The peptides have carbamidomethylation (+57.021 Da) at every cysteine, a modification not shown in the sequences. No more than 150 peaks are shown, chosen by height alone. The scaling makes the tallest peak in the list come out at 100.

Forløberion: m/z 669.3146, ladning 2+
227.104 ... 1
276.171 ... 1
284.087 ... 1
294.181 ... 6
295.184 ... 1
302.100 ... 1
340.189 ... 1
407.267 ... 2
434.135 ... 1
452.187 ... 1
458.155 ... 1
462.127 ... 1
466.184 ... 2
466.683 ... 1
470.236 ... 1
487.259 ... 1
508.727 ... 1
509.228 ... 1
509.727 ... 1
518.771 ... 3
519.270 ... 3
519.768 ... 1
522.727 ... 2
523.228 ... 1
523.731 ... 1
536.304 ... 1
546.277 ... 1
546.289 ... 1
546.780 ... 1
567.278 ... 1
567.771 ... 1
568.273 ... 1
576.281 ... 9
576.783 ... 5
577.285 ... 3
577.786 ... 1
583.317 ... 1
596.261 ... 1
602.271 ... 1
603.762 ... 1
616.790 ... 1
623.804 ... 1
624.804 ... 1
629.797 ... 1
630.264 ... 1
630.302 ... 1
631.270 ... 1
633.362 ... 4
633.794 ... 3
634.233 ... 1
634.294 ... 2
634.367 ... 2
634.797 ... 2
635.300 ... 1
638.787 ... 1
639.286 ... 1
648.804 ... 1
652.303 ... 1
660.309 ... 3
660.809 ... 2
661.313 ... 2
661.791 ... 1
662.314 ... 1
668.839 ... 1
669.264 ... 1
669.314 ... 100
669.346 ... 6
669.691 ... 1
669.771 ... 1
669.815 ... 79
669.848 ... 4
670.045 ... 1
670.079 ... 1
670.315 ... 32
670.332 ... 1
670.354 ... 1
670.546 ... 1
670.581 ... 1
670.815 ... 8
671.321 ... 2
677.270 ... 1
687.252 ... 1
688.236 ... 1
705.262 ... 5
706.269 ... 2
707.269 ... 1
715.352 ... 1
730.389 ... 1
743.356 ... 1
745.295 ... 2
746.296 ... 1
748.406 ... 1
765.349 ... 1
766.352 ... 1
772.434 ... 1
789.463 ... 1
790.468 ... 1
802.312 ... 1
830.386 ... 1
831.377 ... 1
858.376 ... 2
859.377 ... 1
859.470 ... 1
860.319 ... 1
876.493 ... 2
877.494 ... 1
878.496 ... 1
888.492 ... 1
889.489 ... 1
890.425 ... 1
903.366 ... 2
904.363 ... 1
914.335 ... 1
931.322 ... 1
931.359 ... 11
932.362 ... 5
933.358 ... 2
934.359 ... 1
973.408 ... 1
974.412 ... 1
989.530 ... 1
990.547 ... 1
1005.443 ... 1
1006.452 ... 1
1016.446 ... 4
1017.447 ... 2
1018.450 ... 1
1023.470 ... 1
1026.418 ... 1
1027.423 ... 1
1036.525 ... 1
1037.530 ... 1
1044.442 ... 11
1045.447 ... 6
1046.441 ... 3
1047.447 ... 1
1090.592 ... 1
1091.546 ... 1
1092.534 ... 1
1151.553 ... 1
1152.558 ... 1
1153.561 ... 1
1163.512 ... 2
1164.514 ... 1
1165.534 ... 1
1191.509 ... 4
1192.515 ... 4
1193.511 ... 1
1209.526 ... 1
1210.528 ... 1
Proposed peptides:
1. ADDCSRPEIFK - 80%
2. ADDCSRPELFK - 20%
Mass alone cannot separate the I and L versions.
Marked peaks (best match): 227.10 [int. PE], 276.17 [y2-18], 284.09 [b3-18], 294.18 [y2], 295.18 [y2 M+1], 302.10 [b3], 340.19 [int. PEI], 407.27 [y3], 434.14 [a4], 462.13 [b4], 466.18 [b8^2], 466.68 [b8^2 M+1], 470.24 [int. SRPE], 487.26 [int. PEIF], 518.77 [y8^2], 519.27 [y8^2 M+1], 519.77 [y8^2 M+2], 522.73 [b9^2], 523.23 [b9^2 M+1], 523.73 [b9^2 M+2], 536.30 [y4], 567.28 [y9-18^2], 567.77 [y9-17^2], 568.27 [y9-17^2 M+1], 576.28 [y9^2], 576.78 [y9^2 M+1], 577.29 [y9^2 M+2], 577.79 [y9^2 M+3], 596.26 [b10^2], 633.36 [y5], 633.79 [y10^2], 634.29 [y10^2 M+1], 634.80 [y10^2 M+2], 635.30 [y10^2 M+3], 660.31 [precursor-18^2], 660.81 [precursor-18^2 M+1], 661.31 [precursor-18^2 M+2], 669.31 [precursor^2], 677.27 [a6], 687.25 [b6-18], 688.24 [b6-17], 705.26 [b6], 706.27 [b6 M+1], 707.27 [b6 M+2], 772.43 [y6-17], 789.46 [y6], 790.47 [y6 M+1], 802.31 [b7], 859.47 [y7-17], 876.49 [y7], 877.49 [y7 M+1], 878.50 [y7 M+2], 903.37 [a8], 904.36 [a8 M+1], 914.34 [b8-17], 931.36 [b8], 932.36 [b8 M+1], 933.36 [b8 M+2], 934.36 [b8 M+3], 1016.45 [a9], 1017.45 [a9 M+1], 1018.45 [a9 M+2], 1027.42 [b9-17], 1036.53 [y8], 1037.53 [y8 M+1], 1044.44 [b9], 1045.45 [b9 M+1], 1046.44 [b9 M+2], 1047.45 [b9 M+3], 1151.55 [y9], 1152.56 [y9 M+1], 1153.56 [y9 M+2], 1163.51 [a10], 1164.51 [a10 M+1], 1191.51 [b10], 1192.52 [b10 M+1], 1193.51 [b10 M+2]

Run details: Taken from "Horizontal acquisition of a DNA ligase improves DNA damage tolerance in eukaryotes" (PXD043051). Sample origin: Adineta vaga. Sample details: material: whole animal soluble protein extract. Digestion was done with trypsin. Data acquired on timsTOF Pro.